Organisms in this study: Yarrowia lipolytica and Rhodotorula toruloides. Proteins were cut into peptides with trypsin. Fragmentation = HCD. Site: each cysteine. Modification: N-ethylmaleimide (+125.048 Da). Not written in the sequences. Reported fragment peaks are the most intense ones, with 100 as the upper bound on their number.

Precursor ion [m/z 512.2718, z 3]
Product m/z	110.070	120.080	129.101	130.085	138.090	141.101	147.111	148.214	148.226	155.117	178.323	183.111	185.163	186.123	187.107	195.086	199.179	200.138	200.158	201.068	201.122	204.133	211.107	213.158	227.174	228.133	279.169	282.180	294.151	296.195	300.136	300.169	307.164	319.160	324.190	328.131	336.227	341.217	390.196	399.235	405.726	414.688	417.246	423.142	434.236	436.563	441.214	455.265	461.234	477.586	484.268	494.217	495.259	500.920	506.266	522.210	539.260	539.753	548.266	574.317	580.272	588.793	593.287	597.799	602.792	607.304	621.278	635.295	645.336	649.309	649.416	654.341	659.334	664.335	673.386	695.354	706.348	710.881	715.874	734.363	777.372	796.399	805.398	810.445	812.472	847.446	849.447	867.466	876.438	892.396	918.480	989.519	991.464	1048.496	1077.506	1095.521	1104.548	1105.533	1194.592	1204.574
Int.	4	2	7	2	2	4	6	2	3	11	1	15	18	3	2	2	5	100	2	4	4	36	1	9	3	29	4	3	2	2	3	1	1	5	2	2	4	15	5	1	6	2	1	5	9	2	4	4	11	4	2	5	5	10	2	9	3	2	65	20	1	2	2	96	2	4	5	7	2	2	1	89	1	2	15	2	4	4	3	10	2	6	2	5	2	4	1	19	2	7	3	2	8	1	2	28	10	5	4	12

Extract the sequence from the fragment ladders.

For the precursor at m/z 512.2718 in charge state 3+, the neutral mass is 1533.794 Da.

From the C-terminus, the y series, with water plus one proton (19.018) as its origin:
y1 147.111: +128.093 = K
y2 204.133: +57.022 = G
y3 319.160: +115.027 = D
y4 390.196: +71.036 = A
y5 461.234: +71.038 = A
y6 574.317: +113.083 = L/I
y7 673.386: +99.069 = V
y8 810.445: +137.059 = H
y9 867.466: +57.021 = G
y10 1095.521: +228.055 = C(+125.05)
y11 1194.592: +99.071 = V
The gap from the last y ion to the whole peptide (MH+) is 340.21, which corresponds to an unread stretch

For the b series, read from the N-terminus and start from a proton (1.007):
b2 228.133: +227.126 = maybe A + R, or L/I + N, or Q + V; order not shown
b3 341.217: +113.084 = L/I

So far the sequence reads {227.126}LVCGHVLAADGK, with masses in place of the unread parts. Read L as L or I.

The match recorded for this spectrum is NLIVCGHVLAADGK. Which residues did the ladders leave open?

NL weighs 227.127, for the gap of 227.126.
Total: 1533.797 Da calculated, 1533.794 Da from the precursor.

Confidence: high
Annotation:
110.070,H immonium
129.101,y1-18
130.085,y1-17
147.111,y1
185.163,int IV-28
186.123,y2-18
187.107,y2-17
195.086,int GH
199.179,int LI-28
200.138,a2
204.133,y2
211.107,b2-17
213.158,int IV
227.174,int LI
228.133,b2
300.136,int VC-28
319.160,y3
324.190,b3-17
328.131,int VC
341.217,b3
390.196,y4
405.726,y8^2+
423.142,int CGH
434.236,y9^2+
436.563,y12^3+
441.214,int IVC
461.234,y5
506.266,precursor-18^3+
522.210,int VCGH
539.260,y10-18^2+
539.753,y10-17^2+
548.266,y10^2+
574.317,y6
588.793,y11-18^2+
597.799,y11^2+
645.336,y12-18^2+
654.341,y12^2+
673.386,y7
710.881,y13^2+
810.445,y8
849.447,y9-18
867.466,y9
1077.506,y10-18
1095.521,y10
1194.592,y11